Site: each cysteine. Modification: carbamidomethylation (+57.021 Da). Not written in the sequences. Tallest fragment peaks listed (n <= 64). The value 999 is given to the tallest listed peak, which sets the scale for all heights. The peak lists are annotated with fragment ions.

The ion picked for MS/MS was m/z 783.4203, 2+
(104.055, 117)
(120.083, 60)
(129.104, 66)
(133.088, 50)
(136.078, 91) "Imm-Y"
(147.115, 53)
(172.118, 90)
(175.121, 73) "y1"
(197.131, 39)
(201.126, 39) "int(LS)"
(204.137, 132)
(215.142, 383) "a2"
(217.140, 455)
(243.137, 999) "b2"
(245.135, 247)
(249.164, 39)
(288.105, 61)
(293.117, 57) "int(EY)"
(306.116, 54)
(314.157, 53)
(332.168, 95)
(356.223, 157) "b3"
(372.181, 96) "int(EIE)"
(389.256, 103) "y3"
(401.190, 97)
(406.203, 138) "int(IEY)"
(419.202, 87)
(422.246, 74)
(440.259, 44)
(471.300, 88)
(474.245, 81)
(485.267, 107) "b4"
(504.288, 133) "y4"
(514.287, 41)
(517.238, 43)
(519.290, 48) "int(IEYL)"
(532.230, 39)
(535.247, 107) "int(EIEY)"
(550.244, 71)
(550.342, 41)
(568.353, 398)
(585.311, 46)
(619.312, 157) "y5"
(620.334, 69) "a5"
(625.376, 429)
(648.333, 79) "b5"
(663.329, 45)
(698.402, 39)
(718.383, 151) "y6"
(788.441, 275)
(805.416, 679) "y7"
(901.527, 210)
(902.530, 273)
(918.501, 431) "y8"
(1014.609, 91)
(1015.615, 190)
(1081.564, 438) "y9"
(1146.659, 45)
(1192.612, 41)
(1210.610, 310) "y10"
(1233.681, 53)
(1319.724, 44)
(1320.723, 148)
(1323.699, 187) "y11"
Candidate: IEIEYLSVDDLTR, 0.99
Modified residues: none
Theoretical neutral mass: 1564.7985 Da
Precursor mass error: +17.6 ppm
Explained intensity: 52%
Bond coverage: 10 of 12
Neutral mass: 1564.826 Da

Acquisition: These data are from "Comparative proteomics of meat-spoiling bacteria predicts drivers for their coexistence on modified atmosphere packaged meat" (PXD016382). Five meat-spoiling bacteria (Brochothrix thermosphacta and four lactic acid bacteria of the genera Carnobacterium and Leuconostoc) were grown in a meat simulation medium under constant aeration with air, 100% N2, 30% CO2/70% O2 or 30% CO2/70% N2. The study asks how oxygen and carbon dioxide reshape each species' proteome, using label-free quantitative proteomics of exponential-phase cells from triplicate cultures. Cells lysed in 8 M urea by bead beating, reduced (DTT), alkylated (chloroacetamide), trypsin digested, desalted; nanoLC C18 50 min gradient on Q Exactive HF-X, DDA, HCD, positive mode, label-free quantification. Cleaved with trypsin. Note that the data were acquired on Q Exactive HF-X with HCD fragmentation.